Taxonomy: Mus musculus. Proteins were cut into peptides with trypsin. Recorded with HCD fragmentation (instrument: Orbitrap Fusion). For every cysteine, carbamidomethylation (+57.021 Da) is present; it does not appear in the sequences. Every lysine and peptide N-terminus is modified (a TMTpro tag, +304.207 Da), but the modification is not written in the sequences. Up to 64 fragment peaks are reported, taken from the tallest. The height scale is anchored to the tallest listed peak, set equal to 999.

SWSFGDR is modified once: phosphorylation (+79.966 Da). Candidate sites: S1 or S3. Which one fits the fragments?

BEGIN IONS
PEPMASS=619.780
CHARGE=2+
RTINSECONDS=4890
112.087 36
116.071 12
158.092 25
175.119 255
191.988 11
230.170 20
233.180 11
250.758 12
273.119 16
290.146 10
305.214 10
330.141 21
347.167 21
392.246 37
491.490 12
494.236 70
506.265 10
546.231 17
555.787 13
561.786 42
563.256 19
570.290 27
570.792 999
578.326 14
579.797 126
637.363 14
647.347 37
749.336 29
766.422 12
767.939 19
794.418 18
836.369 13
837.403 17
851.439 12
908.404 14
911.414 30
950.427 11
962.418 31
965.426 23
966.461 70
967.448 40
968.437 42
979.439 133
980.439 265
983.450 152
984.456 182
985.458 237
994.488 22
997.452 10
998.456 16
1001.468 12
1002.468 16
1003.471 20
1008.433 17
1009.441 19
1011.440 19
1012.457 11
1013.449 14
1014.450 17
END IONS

site: S3 | peptide: SWS(ph)FGDR. On the basis of b1 at 392.246 and b2 at 578.326, the site that fits is S3, not S1.

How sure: confident, 99%
Ions assigned:
570.792 precursor-98^2
175.119 y1
966.461 b6-98
494.236 y4
647.347 b3-98
392.246 b1
112.087 Imm-R-17
749.336 y6-98
158.092 y1-17
347.167 y3
330.141 y3-17
563.256 y5-98
794.418 b4-98
273.119 y2-17
578.326 b2
851.439 b5-98
305.214 tag ion
290.146 y2